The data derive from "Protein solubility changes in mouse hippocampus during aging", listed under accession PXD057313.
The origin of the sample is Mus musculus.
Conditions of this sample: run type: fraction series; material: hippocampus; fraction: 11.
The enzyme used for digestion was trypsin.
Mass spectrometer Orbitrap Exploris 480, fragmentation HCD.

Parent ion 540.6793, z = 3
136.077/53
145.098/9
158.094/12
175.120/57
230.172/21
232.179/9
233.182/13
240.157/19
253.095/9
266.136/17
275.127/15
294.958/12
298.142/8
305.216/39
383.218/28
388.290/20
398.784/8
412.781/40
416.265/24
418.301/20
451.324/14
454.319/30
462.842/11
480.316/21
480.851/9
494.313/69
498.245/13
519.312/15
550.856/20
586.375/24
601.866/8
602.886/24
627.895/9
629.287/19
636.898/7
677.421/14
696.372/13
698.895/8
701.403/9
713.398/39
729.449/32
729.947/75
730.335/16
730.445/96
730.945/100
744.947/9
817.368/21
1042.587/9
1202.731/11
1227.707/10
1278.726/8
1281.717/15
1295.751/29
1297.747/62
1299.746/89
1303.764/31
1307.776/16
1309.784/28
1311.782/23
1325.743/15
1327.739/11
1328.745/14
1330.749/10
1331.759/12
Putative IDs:
  (+304.21)-LGK(+304.21)PAELQR, 90%
Mods: a TMTpro tag on the N-terminus and a TMTpro tag on K3
Source protein: E3 ubiquitin-protein ligase MIB2 (Mib2, Q8R516)
Species: Mus musculus
Precursor neutral mass: 1619.016 Da
Fragment annotation:
136.077/53 ?
145.098/9 ?
158.094/12 y1-NH3+
175.120/57 y1+
230.172/21 ?
232.179/9 ?
233.182/13 ?
240.157/19 ?
253.095/9 ?
266.136/17 ?
275.127/15 ?
294.958/12 ?
298.142/8 ?
305.216/39 intact tag
383.218/28 ?
388.290/20 ?
398.784/8 ?
412.781/40 ?
416.265/24 y3+
418.301/20 b1+
451.324/14 ?
454.319/30 b3++
462.842/11 ?
480.316/21 ?
480.851/9 ?
494.313/69 ?
498.245/13 ?
519.312/15 ?
550.856/20 ?
586.375/24 ?
601.866/8 y8++
602.886/24 b6++
627.895/9 ?
629.287/19 ?
636.898/7 ?
677.421/14 ?
696.372/13 y6-NH3+
698.895/8 ?
701.403/9 ?
713.398/39 y6+
729.449/32 ?
729.947/75 ?
730.335/16 ?
730.445/96 ?
730.945/100 ?
744.947/9 ?
817.368/21 ?
1042.587/9 ?
1202.731/11 y8+
1227.707/10 ?
1278.726/8 ?
1281.717/15 ?
1295.751/29 ?
1297.747/62 ?
1299.746/89 ?
1303.764/31 ?
1307.776/16 ?
1309.784/28 ?
1311.782/23 ?
1325.743/15 ?
1327.739/11 ?
1328.745/14 ?
1330.749/10 ?
1331.759/12 ?